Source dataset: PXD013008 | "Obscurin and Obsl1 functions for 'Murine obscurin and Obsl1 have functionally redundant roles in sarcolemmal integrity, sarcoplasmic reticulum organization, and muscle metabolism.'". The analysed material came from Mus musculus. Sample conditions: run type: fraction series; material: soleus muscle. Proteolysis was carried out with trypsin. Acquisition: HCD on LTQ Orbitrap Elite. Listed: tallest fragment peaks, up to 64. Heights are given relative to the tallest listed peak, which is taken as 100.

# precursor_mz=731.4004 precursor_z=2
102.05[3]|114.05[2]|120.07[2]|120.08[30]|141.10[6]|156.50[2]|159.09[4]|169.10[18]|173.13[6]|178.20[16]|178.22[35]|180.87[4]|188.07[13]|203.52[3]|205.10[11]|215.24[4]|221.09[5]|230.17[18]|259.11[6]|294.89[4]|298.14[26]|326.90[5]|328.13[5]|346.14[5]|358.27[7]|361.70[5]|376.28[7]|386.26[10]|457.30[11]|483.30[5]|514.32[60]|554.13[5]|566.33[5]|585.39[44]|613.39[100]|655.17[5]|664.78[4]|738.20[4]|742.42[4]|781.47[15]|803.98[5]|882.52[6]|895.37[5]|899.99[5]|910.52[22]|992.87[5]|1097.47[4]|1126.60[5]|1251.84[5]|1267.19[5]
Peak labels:
- b5, 613.39
- b4, 514.32
- a5, 585.39
- immonium F, 120.08
- internal PAE, 298.14
- b8, 910.52
- cleaved tag, 230.17
- internal PA, 169.10
- b7, 781.47
- b3, 457.30
- y1, 205.10
- b2, 386.26
- a2, 358.27
- internal PA-CO, 141.10
- a8, 882.52
- b10-H2O, 1126.60
- immonium W, 159.09
- immonium E, 102.05
Match: [TMT6plex]-GVAGVPAEFSIW - almost certain, 99%
PTMs: a TMT 6/10/11-plex tag on the N-terminus
Calculated mass: 1460.7867 Da
Precursor mass error: -0.3 ppm
Share of listed intensity explained: 67%
Cleavages seen: 7 of 11
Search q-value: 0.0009
Organism: Mus musculus
Neutral mass: 1460.786 Da
Termini: one end was not made by the enzyme
Residues whose order the peaks leave open: G1-V2, P6-A7, F9-I11